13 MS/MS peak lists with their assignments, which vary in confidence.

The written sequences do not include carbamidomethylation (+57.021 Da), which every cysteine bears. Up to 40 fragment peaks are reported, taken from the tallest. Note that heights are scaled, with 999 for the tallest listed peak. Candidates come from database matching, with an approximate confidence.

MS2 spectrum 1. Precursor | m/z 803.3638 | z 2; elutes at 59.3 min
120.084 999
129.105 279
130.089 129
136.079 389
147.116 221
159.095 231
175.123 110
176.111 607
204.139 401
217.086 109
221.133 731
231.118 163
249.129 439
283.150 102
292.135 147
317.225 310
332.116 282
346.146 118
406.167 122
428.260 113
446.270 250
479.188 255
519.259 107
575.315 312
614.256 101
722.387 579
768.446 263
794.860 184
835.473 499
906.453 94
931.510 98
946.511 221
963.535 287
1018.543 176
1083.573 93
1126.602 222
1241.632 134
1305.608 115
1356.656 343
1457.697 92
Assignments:
m/z 446.270: y4
m/z 575.315: y5 +E
m/z 1356.656: y11
m/z 1457.697: y12 +T
m/z 346.146: b3-H2O
m/z 120.084: imm. F
m/z 136.079: imm. Y
What it could be:
1. FTDDYQLFEELGK with an M+1 precursor, 0.65
2. FTDDYQ[+0.9840]LFEELGK, 0.25
Precursor neutral mass: 1604.713 Da (M+1 peak)

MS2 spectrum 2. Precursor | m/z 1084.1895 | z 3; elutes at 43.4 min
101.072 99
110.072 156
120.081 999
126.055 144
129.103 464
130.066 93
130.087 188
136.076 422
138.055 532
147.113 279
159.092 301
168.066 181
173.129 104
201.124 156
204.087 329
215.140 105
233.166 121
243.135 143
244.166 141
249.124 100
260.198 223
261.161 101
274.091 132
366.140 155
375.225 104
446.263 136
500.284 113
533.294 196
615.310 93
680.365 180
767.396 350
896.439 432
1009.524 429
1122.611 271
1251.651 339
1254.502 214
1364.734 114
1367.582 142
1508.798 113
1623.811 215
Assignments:
m/z 147.113: y1 +K
m/z 260.198: y2 +I
m/z 375.225: y3 +D
m/z 446.263: y4 +A
m/z 533.294: y5 +S
m/z 680.365: y6 +F
m/z 767.396: y7 +S
m/z 896.439: y8 +E
m/z 1009.524: y9 +L
m/z 1122.611: y10 +L
m/z 1251.651: y11 +E
m/z 1364.734: y12 +L
m/z 1508.798: y14 +GS
m/z 1623.811: y15 +D
m/z 1254.502: b12
m/z 1367.582: b13 +L
m/z 129.103: y1-H2O
m/z 130.087: y1-NH3
m/z 173.129: internal SL-CO
m/z 201.124: internal SL
m/z 215.140: internal LE-CO
m/z 233.166: internal LF-CO
m/z 243.135: internal LE
m/z 261.161: internal LF
m/z 120.081: imm. F
What it could be:
1. SDTSLEM[+15.9949]TMGNALFLDGSLELLESFSADIK, 0.60
2. SDTSLEMTM[+15.9949]GNALFLDGSLELLESFSADIK, 0.35
Precursor neutral mass: 3249.547 Da

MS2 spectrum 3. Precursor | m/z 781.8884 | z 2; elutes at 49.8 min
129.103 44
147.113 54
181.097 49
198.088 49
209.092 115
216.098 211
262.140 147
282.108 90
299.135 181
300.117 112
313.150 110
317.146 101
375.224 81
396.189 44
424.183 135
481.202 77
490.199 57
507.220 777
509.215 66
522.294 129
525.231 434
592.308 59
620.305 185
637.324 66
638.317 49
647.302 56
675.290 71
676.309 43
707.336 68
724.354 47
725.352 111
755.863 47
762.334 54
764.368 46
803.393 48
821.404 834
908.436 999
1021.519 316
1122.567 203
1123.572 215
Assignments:
m/z 147.113: y1 +K
m/z 262.140: y2 +D
m/z 375.224: y3 +L
m/z 522.294: y4 +F
m/z 637.324: y5 +D
m/z 724.354: y6 +S
m/z 821.404: y7 +P
m/z 908.436: y8 +S
m/z 1021.519: y9 +L
m/z 1122.567: y10 +T
m/z 313.150: b3 +QPS
m/z 129.103: y1-H2O
m/z 803.393: y7-H2O
m/z 209.092: b2-NH3
m/z 424.183: b4-NH3
m/z 525.231: b5-NH3
m/z 638.317: b6-NH3
m/z 725.352: b7-NH3
m/z 198.088: internal SQ-H2O
m/z 216.098: internal SQ
m/z 282.108: internal PSD-H2O
m/z 299.135: internal SQT-H2O
m/z 300.117: internal PSD
m/z 317.146: internal SQT
m/z 1123.572: y10 isotope
What it could be:
1. QPSQTLSPSDFLDK, 0.99
Modifications: none; Formula: C68H107N17O25; Precursor neutral mass: 1561.762 Da; Order taken from the database: Q1-S3

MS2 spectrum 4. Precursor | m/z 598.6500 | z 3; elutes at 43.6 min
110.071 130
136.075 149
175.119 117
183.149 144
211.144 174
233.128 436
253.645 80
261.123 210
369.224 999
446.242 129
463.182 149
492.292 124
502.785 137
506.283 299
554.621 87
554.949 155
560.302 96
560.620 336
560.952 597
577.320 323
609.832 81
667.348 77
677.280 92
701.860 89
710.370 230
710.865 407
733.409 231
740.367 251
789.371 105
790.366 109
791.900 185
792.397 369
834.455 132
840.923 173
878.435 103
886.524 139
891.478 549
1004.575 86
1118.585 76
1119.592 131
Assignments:
m/z 175.119: y1 +R
m/z 369.224: y3 +PP
m/z 506.283: y4 +H
m/z 253.645: y4++
m/z 577.320: y5 +A
m/z 733.409: y7 +GV
m/z 834.455: y8 +T
m/z 891.478: y9 +G
m/z 446.242: y9++
m/z 1004.575: y10 +I
m/z 502.785: y10++
m/z 1119.592: y11 +N[+0.9840]
m/z 560.302: y11++
m/z 609.832: y12++ +V
m/z 667.348: y13++ +D
m/z 710.865: y14++ +S
m/z 792.397: y15++ +Y
m/z 840.923: y16++ +P
m/z 560.952: y16+++
m/z 211.144: b2 +IP
m/z 790.366: b7
m/z 701.860: y14-H2O++
m/z 183.149: a2
m/z 233.128: internal PY-CO
m/z 261.123: internal PY
m/z 463.182: internal PYSD
m/z 677.280: internal PYSDVN[+0.9840]
m/z 110.071: imm. H
m/z 136.075: imm. Y
What it could be:
1. IPYSDVN[+0.9840]IGTGVAHPPR, 0.90
Modifications: deamidation on N7; Formula: C80H124N22O25; Precursor neutral mass: 1792.928 Da; Order taken from the database: G11-V12

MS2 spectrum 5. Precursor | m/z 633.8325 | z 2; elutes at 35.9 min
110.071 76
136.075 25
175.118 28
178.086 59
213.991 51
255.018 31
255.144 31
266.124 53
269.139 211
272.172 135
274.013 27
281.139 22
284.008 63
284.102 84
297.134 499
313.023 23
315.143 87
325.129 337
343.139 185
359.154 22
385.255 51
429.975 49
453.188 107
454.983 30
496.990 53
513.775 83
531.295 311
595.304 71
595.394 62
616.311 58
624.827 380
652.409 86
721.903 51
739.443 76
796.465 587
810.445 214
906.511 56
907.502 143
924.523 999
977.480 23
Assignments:
m/z 175.118: y1 +R
m/z 272.172: y2 +P
m/z 385.255: y3 +L
m/z 595.394: y5 +PI
m/z 652.409: y6 +G
m/z 739.443: y7 +S
m/z 796.465: y8 +G
m/z 924.523: y9 +Q
m/z 531.295: y10++ +H
m/z 343.139: b2 +[+42.0106]-YH
m/z 255.144: y2-NH3
m/z 906.511: y9-H2O
m/z 907.502: y9-NH3
m/z 325.129: b2-H2O
m/z 453.188: b3-H2O
m/z 977.480: b9-H2O
m/z 178.086: a1
m/z 315.143: a2
m/z 624.827: prec-H2O++
m/z 266.124: internal HQ
m/z 110.071: imm. H
m/z 136.075: imm. Y
What it could be:
1. [+42.0106]-YHQGSGPILPR, 0.99
Modifications: acetylation on the N-terminus; Formula: C57H87N17O16; Precursor neutral mass: 1265.650 Da; Order taken from the database: P7-I8

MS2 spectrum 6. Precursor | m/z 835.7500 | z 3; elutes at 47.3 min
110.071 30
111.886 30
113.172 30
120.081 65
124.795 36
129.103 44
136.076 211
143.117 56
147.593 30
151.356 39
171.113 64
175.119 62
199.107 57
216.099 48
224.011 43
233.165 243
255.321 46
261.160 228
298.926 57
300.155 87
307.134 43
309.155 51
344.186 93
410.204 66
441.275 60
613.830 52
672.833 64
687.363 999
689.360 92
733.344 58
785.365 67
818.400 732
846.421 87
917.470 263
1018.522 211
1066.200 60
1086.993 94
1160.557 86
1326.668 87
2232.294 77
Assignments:
m/z 175.119: y1 +R
m/z 687.363: y6
m/z 344.186: y6++
m/z 818.400: y7 +M
m/z 917.470: y8 +V
m/z 1018.522: y9 +T
m/z 672.833: y12++ +PTQ
m/z 261.160: b2 +FI
m/z 1160.557: b11
m/z 1326.668: y12-H2O
m/z 233.165: a2
m/z 143.117: internal IG-CO
m/z 171.113: internal IG
m/z 199.107: internal PT
m/z 216.099: internal SQ
m/z 300.155: internal IGE
m/z 120.081: imm. F
What it could be:
1. FIIGESQAGEQPTQTVMPGQVMR with an M+1 precursor, 0.90
Modifications: none; Formula: C107H174N30O35S2; Precursor neutral mass: 2504.228 Da (M+1 peak); Order taken from the database: F1-I2, I3-Q11, P12-Q14, P18-M22

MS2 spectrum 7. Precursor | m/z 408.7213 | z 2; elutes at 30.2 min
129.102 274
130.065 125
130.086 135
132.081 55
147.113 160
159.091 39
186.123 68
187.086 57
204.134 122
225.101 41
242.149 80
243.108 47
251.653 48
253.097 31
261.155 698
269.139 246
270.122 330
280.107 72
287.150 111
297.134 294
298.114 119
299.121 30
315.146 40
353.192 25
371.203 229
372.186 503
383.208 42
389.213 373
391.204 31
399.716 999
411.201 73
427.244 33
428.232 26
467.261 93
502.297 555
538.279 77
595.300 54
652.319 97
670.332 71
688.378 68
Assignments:
m/z 147.113: y1 +K
m/z 204.134: y2 +G
m/z 261.155: y3 +G
m/z 389.213: y4 +Q
m/z 502.297: y5 +I
m/z 251.653: y5++
m/z 688.378: y6 +W
m/z 315.146: b2 +QW
m/z 428.232: b3 +I
m/z 670.332: b6 +QGG
m/z 129.102: y1-H2O
m/z 130.086: y1-NH3
m/z 186.123: y2-H2O
m/z 371.203: y4-H2O
m/z 372.186: y4-NH3
m/z 297.134: b2-H2O
m/z 411.201: b3-NH3
m/z 538.279: b4-H2O
m/z 595.300: b5-H2O
m/z 652.319: b6-H2O
m/z 287.150: a2
m/z 399.716: prec-H2O++
m/z 242.149: internal IQ
m/z 243.108: internal QGG
m/z 159.091: imm. W
What it could be:
1. QWIQGGK, 0.99
Modifications: none; Formula: C37H57N11O10; Precursor neutral mass: 815.428 Da; Order taken from the database: none

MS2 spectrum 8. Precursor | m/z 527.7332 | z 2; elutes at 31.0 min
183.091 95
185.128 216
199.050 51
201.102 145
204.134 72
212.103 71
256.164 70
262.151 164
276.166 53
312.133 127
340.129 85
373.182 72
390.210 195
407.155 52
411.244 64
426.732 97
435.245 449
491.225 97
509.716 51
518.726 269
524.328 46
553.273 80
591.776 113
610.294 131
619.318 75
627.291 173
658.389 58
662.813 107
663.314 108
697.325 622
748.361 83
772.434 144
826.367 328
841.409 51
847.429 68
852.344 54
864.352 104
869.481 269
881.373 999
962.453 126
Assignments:
m/z 276.166: y2 +TR
m/z 390.210: y3 +N
m/z 553.273: y4 +Y
m/z 610.294: y5 +G
m/z 697.325: y6 +S
m/z 826.367: y7 +E
m/z 373.182: y3-NH3
m/z 340.129: b2-H2O
m/z 201.102: a1
m/z 518.726: prec-H2O++
What it could be:
1. [+42.0106]-WESGYNTR, 0.99
Modifications: acetylation on the N-terminus; Formula: C46H63N13O16; Precursor neutral mass: 1053.452 Da; Order taken from the database: T7-R8

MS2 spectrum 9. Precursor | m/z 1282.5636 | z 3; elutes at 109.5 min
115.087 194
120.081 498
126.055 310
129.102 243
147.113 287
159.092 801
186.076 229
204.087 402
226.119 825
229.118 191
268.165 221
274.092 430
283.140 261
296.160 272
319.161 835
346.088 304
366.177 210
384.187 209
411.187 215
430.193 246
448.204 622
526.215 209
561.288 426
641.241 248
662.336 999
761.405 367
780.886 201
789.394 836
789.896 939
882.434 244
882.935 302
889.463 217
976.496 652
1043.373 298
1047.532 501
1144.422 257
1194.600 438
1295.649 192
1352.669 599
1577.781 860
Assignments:
m/z 147.113: y1 +K
m/z 319.161: y3 +GD
m/z 448.204: y4 +E
m/z 561.288: y5 +L
m/z 662.336: y6 +T
m/z 761.405: y7 +V
m/z 889.463: y8 +Q
m/z 976.496: y9 +S
m/z 1047.532: y10 +A
m/z 1194.600: y11 +F
m/z 1295.649: y12 +T
m/z 1352.669: y13 +G
m/z 1577.781: y15 +PQ
m/z 789.394: y15++
m/z 882.434: y16++ +W
m/z 129.102: y1-H2O
m/z 430.193: y4-H2O
m/z 780.886: y15-NH3++
m/z 296.160: b3-H2O
m/z 411.187: b4-H2O
m/z 526.215: b5-H2O
m/z 641.241: b6-H2O
m/z 1043.373: b9-H2O
m/z 1144.422: b10-H2O
m/z 226.119: internal PQ
m/z 229.118: internal ID
m/z 283.140: internal PQG
m/z 346.088: internal DDD
m/z 384.187: internal PQGT
m/z 120.081: imm. F
m/z 159.092: imm. W
m/z 789.896: y15++ isotope
m/z 882.935: y16++ isotope
What it could be:
1. Q[+0.9840]AIDDDCNQTGQMTAGFLDWPQGTFASQVTLEGDK, 0.55
2. QAIDDDCN[+0.9840]QTGQMTAGFLDWPQGTFASQVTLEGDK, 0.10
3. QAIDDDCNQTGQ[+0.9840]MTAGFLDWPQGTFASQVTLEGDK, 0.10
4. QAIDDDCNQ[+0.9840]TGQMTAGFLDWPQGTFASQVTLEGDK, 0.05
Precursor neutral mass: 3844.669 Da

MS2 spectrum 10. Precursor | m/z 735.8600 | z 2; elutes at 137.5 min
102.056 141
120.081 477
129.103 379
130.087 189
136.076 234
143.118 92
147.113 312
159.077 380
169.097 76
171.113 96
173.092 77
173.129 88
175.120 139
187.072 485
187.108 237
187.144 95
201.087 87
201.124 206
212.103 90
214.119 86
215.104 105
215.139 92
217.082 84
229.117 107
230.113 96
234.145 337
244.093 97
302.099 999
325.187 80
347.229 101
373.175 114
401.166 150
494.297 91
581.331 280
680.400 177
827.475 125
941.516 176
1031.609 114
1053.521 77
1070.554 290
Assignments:
m/z 147.113: y1 +K
m/z 234.145: y2 +S
m/z 347.229: y3 +I
m/z 494.297: y4 +F
m/z 581.331: y5 +S
m/z 680.400: y6 +V
m/z 827.475: y7 +F
m/z 941.516: y8 +N
m/z 1070.554: y9 +Q[+0.9840]
m/z 187.072: b2 +DA
m/z 302.099: b3 +D
m/z 401.166: b4 +V
m/z 129.103: y1-H2O
m/z 130.087: y1-NH3
m/z 1053.521: y9-NH3
m/z 159.077: a2
m/z 373.175: a4
m/z 169.097: internal VS-H2O
m/z 173.129: internal IS-CO
m/z 187.108: internal VS
m/z 201.124: internal IS
m/z 215.104: internal DV
m/z 229.117: internal VQ[+0.9840]
m/z 244.093: internal Q[+0.9840]N
m/z 120.081: imm. F
What it could be:
1. DADVQ[+0.9840]NFVSFISK, 0.90
2. DADVQN[+0.9840]FVSFISK, 0.05
Modifications: deamidation on Q5; Formula: C66H99N15O23; Precursor neutral mass: 1469.705 Da; Order taken from the database: D1-A2

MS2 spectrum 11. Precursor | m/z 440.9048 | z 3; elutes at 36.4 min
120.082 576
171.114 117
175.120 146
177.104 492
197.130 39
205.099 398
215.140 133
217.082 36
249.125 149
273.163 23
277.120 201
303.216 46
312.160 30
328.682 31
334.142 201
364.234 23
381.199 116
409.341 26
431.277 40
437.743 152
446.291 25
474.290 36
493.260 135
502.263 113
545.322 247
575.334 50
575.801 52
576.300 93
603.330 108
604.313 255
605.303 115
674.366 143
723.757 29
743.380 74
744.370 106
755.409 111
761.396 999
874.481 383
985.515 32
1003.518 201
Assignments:
m/z 175.120: y1 +R
m/z 303.216: y2 +K
m/z 431.277: y3 +Q
m/z 545.322: y4 +N
m/z 273.163: y4++
m/z 674.366: y5 +E
m/z 761.396: y6 +S
m/z 381.199: y6++
m/z 874.481: y7 +I
m/z 437.743: y7++
m/z 1003.518: y8 +E
m/z 502.263: y8++
m/z 575.801: y9++ +F
m/z 604.313: y10++ +G
m/z 171.114: b2 +IG
m/z 328.682: y5-H2O++
m/z 743.380: y6-H2O
m/z 744.370: y6-NH3
m/z 985.515: y8-H2O
m/z 493.260: y8-H2O++
m/z 177.104: internal GF-CO
m/z 205.099: internal GF
m/z 217.082: internal SE
m/z 249.125: internal FE-CO
m/z 277.120: internal FE
m/z 334.142: internal GFE
m/z 120.082: imm. F
What it could be:
1. IGFEISENQKR, 0.99
Modifications: none; Formula: C57H93N17O19; Precursor neutral mass: 1319.693 Da; Order taken from the database: none

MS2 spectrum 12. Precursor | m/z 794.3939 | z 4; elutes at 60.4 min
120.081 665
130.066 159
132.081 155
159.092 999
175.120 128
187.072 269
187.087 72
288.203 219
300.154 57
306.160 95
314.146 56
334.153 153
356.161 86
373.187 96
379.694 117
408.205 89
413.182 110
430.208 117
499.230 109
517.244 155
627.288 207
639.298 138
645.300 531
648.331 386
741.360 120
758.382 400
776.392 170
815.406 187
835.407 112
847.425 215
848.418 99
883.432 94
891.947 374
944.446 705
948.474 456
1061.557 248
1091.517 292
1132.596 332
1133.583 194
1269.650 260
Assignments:
m/z 175.120: y1 +R
m/z 288.203: y2 +L
m/z 648.331: y6
m/z 776.392: y7 +Q
m/z 847.425: y8 +A
m/z 948.474: y9 +T
m/z 1061.557: y10 +L
m/z 1132.596: y11 +A
m/z 1269.650: y12 +H
m/z 891.947: y17++
m/z 758.382: y7-H2O
m/z 379.694: y7-H2O++
m/z 883.432: y17-NH3++
m/z 187.072: internal GE
m/z 300.154: internal LGE
m/z 306.160: internal FW-CO
m/z 334.153: internal FW
m/z 120.081: imm. F
m/z 159.092: imm. W
What it could be:
1. [+42.0106]-QGFGSQLGEFWLGNDNIHALTAQGSSELR, 0.90
Modifications: acetylation on the N-terminus; Formula: C139H208N40O46; Precursor neutral mass: 3173.546 Da; Order taken from the database: Q1-L12, G13-I17, G24-E27

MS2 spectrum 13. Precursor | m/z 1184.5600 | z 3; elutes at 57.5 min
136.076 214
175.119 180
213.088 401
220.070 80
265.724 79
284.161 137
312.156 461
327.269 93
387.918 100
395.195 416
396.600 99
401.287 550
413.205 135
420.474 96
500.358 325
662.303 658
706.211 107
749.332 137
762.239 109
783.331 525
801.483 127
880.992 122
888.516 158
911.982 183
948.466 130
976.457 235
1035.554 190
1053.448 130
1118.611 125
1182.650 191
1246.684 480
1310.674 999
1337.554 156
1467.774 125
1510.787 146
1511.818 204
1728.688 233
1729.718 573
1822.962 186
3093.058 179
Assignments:
m/z 175.119: y1 +R
m/z 401.287: y3 +LL
m/z 500.358: y4 +V
m/z 801.483: y7 +DSV
m/z 888.516: y8 +S
m/z 1035.554: y9 +M[+15.9949]
m/z 1310.674: y12 +GAF
m/z 1510.787: y14 +TV
m/z 1246.684: y12-CH4SO
m/z 312.156: internal PDV
m/z 413.205: internal PDVT
m/z 136.076: imm. Y
What it could be:
1. MFGQSISGGIDMDGNGYPDVTVGAFM[+15.9949]SDSVVLLR, 0.60
Precursor neutral mass: 3550.658 Da

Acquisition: The sample was sourced from Homo sapiens. Cleaved with trypsin. Spectra were acquired by HCD fragmentation.